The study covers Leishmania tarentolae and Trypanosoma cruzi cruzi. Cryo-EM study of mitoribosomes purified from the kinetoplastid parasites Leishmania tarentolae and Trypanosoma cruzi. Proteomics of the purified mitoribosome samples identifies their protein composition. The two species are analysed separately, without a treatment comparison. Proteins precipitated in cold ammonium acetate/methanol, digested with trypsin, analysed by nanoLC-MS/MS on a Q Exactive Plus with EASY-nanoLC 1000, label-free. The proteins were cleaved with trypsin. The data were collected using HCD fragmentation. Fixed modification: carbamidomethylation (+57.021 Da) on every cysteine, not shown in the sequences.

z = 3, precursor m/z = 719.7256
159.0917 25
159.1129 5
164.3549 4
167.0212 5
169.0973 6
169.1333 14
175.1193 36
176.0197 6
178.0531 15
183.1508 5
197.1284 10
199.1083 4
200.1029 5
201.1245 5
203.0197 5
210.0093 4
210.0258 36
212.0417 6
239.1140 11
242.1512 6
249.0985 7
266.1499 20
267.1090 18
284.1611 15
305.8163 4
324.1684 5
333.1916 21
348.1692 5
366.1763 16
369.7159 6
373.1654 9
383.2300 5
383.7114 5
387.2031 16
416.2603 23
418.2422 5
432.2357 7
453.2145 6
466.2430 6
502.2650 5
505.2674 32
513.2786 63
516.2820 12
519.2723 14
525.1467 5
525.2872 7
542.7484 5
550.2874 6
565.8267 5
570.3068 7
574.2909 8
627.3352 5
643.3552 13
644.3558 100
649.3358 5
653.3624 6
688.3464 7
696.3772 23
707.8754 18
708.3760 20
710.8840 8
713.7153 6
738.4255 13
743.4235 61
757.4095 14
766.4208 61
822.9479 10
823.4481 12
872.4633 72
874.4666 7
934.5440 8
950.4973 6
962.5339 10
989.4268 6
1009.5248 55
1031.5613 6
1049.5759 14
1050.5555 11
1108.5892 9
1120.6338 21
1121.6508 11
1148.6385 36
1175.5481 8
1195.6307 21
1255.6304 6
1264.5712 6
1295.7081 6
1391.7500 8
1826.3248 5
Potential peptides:
1. LQRN(+0.98)GPVPVSVHEVPLMQR, 98%
Molecular formula: C94H157N29O27S
Mass error: +1.2 ppm
Intensity explained: 70%
Backbone bonds with an ion: 12 of 18
Protein: Uncharacterized protein (LtaPh_1507700, A0A640KDV4)
Position in protein: 186-204
Neutral mass: 2156.155 Da
Ions assigned:
y1 +R	175.1193
y5	644.3558
y6 +V	743.4235
y7 +E	872.4633
y8 +H	1009.5248
y8²⁺	505.2674
y9 +V	1108.5892
y10 +S	1195.6307
y12 +PV	1391.7500
y12²⁺	696.3772
y15²⁺ +GPV	822.9479
b2 +LQ	242.1512
b4 +RN(+0.98)	513.2786
b5 +G	570.3068
b7 +PV	766.4208
b7²⁺	383.7114
b8²⁺ +P	432.2357
b9 +V	962.5339
b10 +S	1049.5759
b10²⁺	525.2872
b11 +V	1148.6385
b12²⁺ +H	643.3552
b13²⁺ +E	707.8754
b14²⁺ +V	757.4095
y5-NH3	627.3352
b6-H2O	649.3358
b10-H2O	1031.5613
b10-H2O²⁺	516.2820
b11-H2O²⁺	565.8267
a7	738.4255
a9	934.5440
prec-H2O³⁺	713.7153
int. PV-CO	169.1333
int. PV	197.1284
int. HE-CO	239.1140
int. HE-H2O	249.0985
int. PVS-H2O	266.1499
int. HE	267.1090
int. PVS	284.1611
int. SVH	324.1684
int. VHE-H2O	348.1692
int. VHE	366.1763
int. VPVS	383.2300
b13²⁺ iso1	708.3760
y15²⁺ iso1	823.4481